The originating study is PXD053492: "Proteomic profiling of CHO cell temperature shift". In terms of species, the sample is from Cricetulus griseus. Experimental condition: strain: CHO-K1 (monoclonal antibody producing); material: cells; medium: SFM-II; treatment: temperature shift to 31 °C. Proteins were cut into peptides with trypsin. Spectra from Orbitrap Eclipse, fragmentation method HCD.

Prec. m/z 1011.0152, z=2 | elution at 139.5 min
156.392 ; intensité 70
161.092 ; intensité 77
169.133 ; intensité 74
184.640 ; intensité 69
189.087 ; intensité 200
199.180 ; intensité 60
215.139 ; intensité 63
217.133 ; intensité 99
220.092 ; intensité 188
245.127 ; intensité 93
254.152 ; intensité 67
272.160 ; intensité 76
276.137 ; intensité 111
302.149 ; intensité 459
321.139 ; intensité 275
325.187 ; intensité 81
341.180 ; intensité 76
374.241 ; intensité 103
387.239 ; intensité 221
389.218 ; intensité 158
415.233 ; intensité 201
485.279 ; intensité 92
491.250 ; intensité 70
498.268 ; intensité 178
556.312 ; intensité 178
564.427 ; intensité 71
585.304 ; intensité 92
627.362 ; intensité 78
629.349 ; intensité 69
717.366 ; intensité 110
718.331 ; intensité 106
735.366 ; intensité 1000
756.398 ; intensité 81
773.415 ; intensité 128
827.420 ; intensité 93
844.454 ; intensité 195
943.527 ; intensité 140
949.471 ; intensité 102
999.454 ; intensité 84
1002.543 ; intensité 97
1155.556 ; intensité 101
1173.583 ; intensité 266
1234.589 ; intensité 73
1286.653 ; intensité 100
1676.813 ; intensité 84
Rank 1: QFLLAAEAVDDIPFGITSN
Probability correct: 99%
Modified residues: none
Molecular formula: C92H141N21O30
Monoisotopic mass: 2020.0153 Da
Precursor mass error: +0.3 ppm
Bonds covered: 10 of 18
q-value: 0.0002
Specificity: one end was not made by the enzyme
Order taken from the database: Q1-F2, L4-E7, P13-F14, G15-I16, S18-N19
What each peak is: int. TS-CO (161.09); int. TS (189.09); int. IT (215.14); int. PF-CO (217.13); y2 (220.09); int. PF (245.13); int. GIT (272.16); b2 (276.14); int. PFG (302.15); y3 (321.14); int. FLL (374.24); b3 (389.22); int. IPFG (415.23); b4-NH3 (485.28); y5 (491.25); b5-NH3 (556.31); b6-NH3 (627.36); y7-H2O (717.37); y7-NH3 (718.33); y7 (735.37); b7-NH3 (756.40); b7 (773.42); b8-NH3 (827.42); b8 (844.45); b9 (943.53); b11-H2O (1155.56); b11 (1173.58); b12 (1286.65)